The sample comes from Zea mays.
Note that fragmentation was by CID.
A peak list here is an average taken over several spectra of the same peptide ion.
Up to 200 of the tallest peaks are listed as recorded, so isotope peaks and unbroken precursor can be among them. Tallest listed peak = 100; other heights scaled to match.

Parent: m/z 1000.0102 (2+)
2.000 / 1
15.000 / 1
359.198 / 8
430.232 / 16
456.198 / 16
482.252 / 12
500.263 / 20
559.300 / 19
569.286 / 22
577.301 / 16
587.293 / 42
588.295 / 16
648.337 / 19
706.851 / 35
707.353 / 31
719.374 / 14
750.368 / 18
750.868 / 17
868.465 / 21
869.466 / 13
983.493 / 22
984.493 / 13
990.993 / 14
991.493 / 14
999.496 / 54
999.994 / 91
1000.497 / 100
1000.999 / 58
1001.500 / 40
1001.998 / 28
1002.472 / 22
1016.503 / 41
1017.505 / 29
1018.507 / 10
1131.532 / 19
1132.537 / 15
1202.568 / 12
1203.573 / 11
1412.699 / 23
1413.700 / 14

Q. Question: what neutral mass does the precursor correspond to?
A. The calculation (m/z − 1.00728) × 2 returns 1998.006 Da.

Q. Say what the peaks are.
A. 1000.497 (prec^2 M+1) | 999.994 (prec^2) | 1000.999 (prec^2 M+2) | 587.293 (b6) | 1016.503 (y10) | 1001.500 (prec^2 M+3) | 706.851 (y14^2) | 707.353 (y14^2 M+1) | 1017.505 (y10 M+1) | 1412.699 (y14) | 569.286 (b6-18) | 983.493 (b10) | 868.465 (b9) | 500.263 (b5) | 559.300 (a6) | 1131.532 (y11) | 648.337 (y6) | 750.368 (y15^2) | 750.868 (y15^2 M+1) | 430.232 (y4) | 588.295 (b6 M+1) | 577.301 (y5) | 1132.537 (y11 M+1) | 1413.700 (y14 M+1) | 719.374 (y7) | 991.493 (prec-18^2 M+1) | 990.993 (prec-18^2) | 984.493 (b10 M+1) | 869.466 (b9 M+1) | 1202.568 (y12) | 482.252 (b5-18) | 1203.573 (y12 M+1) | 1018.507 (y10 M+2) | 359.198 (y3)

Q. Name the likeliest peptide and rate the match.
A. LDLSASPLADPEAAAFASPR
Estimated confidence: 99%

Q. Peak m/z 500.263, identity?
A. m/z 500.263 is labelled b5, which refers to the first 5 residues (LDLSA), charge 1+.

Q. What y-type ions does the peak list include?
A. y3, y4, y5, y6, y7, y10, y11, y12, y14 and y15.